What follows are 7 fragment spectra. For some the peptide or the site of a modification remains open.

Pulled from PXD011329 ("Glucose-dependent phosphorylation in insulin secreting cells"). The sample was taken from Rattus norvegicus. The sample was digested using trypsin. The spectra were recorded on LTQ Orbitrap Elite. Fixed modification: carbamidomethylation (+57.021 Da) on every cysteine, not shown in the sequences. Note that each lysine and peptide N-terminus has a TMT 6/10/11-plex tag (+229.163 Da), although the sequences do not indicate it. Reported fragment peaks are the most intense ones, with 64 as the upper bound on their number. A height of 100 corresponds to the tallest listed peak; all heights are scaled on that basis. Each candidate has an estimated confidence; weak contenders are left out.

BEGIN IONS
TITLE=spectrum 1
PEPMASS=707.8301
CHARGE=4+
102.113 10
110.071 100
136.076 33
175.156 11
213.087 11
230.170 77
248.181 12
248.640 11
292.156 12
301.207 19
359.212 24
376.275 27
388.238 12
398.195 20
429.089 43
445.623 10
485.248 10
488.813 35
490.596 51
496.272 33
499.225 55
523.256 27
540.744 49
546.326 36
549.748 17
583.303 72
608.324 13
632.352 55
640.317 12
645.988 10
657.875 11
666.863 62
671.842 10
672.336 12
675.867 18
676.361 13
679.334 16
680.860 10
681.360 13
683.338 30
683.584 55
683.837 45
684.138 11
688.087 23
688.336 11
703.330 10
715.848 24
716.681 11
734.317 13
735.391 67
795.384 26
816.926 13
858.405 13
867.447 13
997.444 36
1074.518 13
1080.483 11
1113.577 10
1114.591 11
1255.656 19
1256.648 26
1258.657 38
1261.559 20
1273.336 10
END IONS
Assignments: 110.071 = imm H, 136.076 = imm Y, 213.087 = PD internal, 230.170 = intact tag, 248.640 = b2^2, 292.156 = b3^2, 359.212 = b1, 376.275 = y1, 398.195 = b5^2, 488.813 = y4^2, 496.272 = b2, 499.225 = b7^2, 523.256 = y9^3, 540.744 = b8-18^2, 546.326 = y5^2, 549.748 = b8^2, 583.303 = b3, 632.352 = y7^2, 666.863 = y8-98^2, 683.338 = p-98^4, 683.584 = p-98^4 M+1, 683.837 = p-98^4 M+2, 703.330 = p-18^4, 715.848 = y8^2, 734.317 = b11-98^2, 735.391 = y9-98^2, 795.384 = b5, 816.926 = y10-98^2, 867.447 = y11-98^2, 997.444 = b7, 1074.518 = y15-98^2, 1080.483 = b8-18, 1261.559 = b9
Proposed sequence: EHSPDSDTYHS(ph)GDDKNEK 0.99
Theoretical neutral mass: 2827.2906 Da | Mass error: +0.2 ppm | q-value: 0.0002

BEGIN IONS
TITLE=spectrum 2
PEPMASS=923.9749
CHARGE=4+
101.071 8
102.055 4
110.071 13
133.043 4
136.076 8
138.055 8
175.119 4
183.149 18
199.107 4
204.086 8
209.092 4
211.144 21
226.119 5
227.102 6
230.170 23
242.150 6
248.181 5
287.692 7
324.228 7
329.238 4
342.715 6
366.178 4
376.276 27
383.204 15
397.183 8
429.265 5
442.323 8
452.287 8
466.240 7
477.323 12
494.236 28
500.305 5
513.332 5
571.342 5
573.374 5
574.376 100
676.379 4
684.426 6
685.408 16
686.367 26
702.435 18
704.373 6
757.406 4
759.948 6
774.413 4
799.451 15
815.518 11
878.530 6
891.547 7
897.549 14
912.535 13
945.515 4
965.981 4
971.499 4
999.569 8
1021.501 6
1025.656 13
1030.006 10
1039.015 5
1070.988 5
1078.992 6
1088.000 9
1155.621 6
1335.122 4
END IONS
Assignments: 101.071 = imm Q, 102.055 = imm E, 110.071 = imm H, 183.149 = PL-28 internal, 199.107 = PT internal, 209.092 = PE-18 internal, 211.144 = PL internal, 226.119 = QP internal, 227.102 = PE internal, 230.170 = intact tag, 242.150 = LQ internal, 287.692 = y3^2, 324.228 = PLL internal, 342.715 = y4-18^2, 366.178 = PPGGG internal, 376.276 = y1, 397.183 = PGGGQ internal, 429.265 = b3, 452.287 = QPLL internal, 477.323 = y2, 494.236 = PPGGGQ internal, 500.305 = b4, 513.332 = y7^2, 571.342 = b5, 574.376 = y3, 684.426 = y4-18, 685.408 = y4-17, 686.367 = b6, 702.435 = y4, 759.948 = y13^2, 799.451 = b7, 815.518 = y5, 912.535 = b8, 999.569 = b9, 1025.656 = y7, 1039.015 = b20-98^2, 1078.992 = b20-18^2, 1088.000 = b20^2, 1155.621 = b11-98
Proposed sequence: GAAAADLLSSS(ph)PESQHGGTQPPGGGQPLLQPTK 0.60 or GAAAADLLSS(ph)SPESQHGGTQPPGGGQPLLQPTK 0.15 or GAAAADLLSSSPES(ph)QHGGTQPPGGGQPLLQPTK 0.05

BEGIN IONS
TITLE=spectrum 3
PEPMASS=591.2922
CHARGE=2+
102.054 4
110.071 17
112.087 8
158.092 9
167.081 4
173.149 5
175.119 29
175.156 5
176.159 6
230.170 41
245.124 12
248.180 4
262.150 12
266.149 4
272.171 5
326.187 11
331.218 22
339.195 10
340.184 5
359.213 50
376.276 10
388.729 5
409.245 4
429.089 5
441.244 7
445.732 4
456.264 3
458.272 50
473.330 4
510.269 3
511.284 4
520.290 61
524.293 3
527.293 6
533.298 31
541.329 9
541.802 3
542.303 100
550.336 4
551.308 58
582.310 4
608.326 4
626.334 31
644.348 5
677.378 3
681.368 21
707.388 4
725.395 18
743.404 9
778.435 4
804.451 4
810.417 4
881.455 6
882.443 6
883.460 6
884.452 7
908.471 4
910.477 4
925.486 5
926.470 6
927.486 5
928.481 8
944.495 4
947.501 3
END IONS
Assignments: 102.054 = imm E, 112.087 = imm R-17, 158.092 = y1-17, 175.119 = y1, 230.170 = intact tag, 272.171 = y2, 331.218 = a1, 359.213 = b1, 542.303 = p-98^2, 626.334 = b4-18, 644.348 = b4
Proposed sequence: ESPTVS(ph)PR 0.50 or ES(ph)PTVSPR 0.20 or ESPT(ph)VSPR 0.15 or EPT(ph)SPVSR 0.10

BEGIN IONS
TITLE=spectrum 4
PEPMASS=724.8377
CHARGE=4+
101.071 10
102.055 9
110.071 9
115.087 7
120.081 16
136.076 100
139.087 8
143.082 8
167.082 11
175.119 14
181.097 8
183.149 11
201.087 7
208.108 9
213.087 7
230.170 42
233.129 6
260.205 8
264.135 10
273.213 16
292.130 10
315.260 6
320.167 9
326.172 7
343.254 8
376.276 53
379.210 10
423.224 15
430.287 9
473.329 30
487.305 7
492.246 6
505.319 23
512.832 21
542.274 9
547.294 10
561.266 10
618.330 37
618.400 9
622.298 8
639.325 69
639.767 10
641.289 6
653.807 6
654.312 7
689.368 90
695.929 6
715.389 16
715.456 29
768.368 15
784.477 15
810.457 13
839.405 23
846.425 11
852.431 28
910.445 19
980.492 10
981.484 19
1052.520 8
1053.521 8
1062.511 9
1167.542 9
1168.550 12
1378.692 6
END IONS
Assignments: 101.071 = imm Q, 102.055 = imm E, 115.087 = AA-28 internal, 120.081 = imm F, 136.076 = imm Y, 143.082 = AA internal, 175.119 = y1, 201.087 = AE internal, 230.170 = intact tag, 264.135 = YQ-28 internal, 292.130 = YQ internal, 320.167 = y5^2, 326.172 = PID internal, 379.210 = y3, 423.224 = PPID internal, 542.274 = y4, 547.294 = b3, 618.330 = b4, 622.298 = y5-17, 639.325 = y5, 689.368 = b5, 768.368 = y6, 839.405 = y7, 852.431 = b6, 910.445 = y8, 980.492 = b7, 981.484 = y9, 1052.520 = y10, 1053.521 = y10 M+1, 1167.542 = y11, 1168.550 = y11 M+1
Proposed sequence: ESTAAYQTSSS(ph)PPIDAAAAEPYGFR 0.60 or ESTAAYQTS(ph)SSPPIDAAAAEPYGFR 0.15 or ESTAAYQTSS(ph)SPPIDAAAAEPYGFR 0.15 or ESTAAYQT(ph)SSSPPIDAAAAEPYGFR 0.05

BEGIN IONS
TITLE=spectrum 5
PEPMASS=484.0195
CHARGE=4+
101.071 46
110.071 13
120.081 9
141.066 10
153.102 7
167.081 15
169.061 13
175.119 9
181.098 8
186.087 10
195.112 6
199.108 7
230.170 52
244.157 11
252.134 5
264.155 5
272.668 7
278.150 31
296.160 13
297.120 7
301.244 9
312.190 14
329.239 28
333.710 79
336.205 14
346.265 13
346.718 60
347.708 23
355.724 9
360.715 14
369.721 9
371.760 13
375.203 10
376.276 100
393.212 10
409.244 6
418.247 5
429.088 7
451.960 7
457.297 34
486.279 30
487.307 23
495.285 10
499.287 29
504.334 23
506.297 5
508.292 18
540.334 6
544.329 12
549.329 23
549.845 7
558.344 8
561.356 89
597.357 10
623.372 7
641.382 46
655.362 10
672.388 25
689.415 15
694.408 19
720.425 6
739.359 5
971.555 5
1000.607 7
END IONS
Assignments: 101.071 = imm Q, 230.170 = intact tag, 244.157 = y2-17^2, 272.668 = y3-17^2, 278.150 = PPT-18 internal, 296.160 = PPT internal, 301.244 = a1, 312.190 = PTI internal, 329.239 = b1, 376.276 = y1, 393.212 = PPPT internal, 409.244 = PPTI internal, 457.297 = b2, 487.307 = y2-17, 504.334 = y2, 506.297 = PPPTI internal, 540.334 = b3-18, 544.329 = y3-17, 549.329 = y8^2, 558.344 = b3, 561.356 = y3, 641.382 = b4-98, 672.388 = y4-17, 689.415 = y4, 739.359 = b4, 1000.607 = y7
Proposed sequence: VQTT(ph)PPPTIQGQK 0.90 or VQT(ph)TPPPTIQGQK 0.05
Theoretical neutral mass: 1932.0487 Da | Mass error: +0.1 ppm | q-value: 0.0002

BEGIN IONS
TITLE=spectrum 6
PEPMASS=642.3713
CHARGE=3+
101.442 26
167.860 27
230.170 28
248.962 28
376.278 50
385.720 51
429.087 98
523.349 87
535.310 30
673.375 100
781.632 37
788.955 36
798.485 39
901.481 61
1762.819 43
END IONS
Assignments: 230.170 = intact tag, 376.278 = y1, 523.349 = y2, 673.375 = b4, 798.485 = y4, 901.481 = b6
Proposed sequence: LNTDPMLLQFFK 0.90
Theoretical neutral mass: 1924.0898 Da | Mass error: +1.2 ppm | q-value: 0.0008

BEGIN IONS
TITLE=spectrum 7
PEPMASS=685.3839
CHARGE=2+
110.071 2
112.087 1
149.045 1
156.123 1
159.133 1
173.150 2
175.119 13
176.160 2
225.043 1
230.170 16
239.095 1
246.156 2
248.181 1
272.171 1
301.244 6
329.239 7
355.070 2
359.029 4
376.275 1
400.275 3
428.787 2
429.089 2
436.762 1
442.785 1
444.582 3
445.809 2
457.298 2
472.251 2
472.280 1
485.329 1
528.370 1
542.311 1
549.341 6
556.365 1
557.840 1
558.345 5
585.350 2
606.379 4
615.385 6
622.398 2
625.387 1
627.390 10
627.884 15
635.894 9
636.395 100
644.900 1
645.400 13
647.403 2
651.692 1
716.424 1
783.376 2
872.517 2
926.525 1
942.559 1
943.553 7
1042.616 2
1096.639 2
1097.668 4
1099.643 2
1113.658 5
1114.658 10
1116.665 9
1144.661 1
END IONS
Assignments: 112.087 = imm R-17, 175.119 = y1, 230.170 = intact tag, 301.244 = a1, 329.239 = b1, 400.275 = b2, 436.762 = y6-98^2, 457.298 = b3, 472.280 = y7-98^2, 528.370 = a4, 549.341 = b7-98^2, 556.365 = b4, 625.387 = b5-98, 636.395 = p-98^2, 647.403 = y3, 716.424 = y4-98, 872.517 = y6-98, 943.553 = y7-98, 1097.668 = b7-98
Proposed sequence: VAGVS(ph)KDR 0.99
Theoretical neutral mass: 1368.7532 Da | Mass error: +0.0 ppm | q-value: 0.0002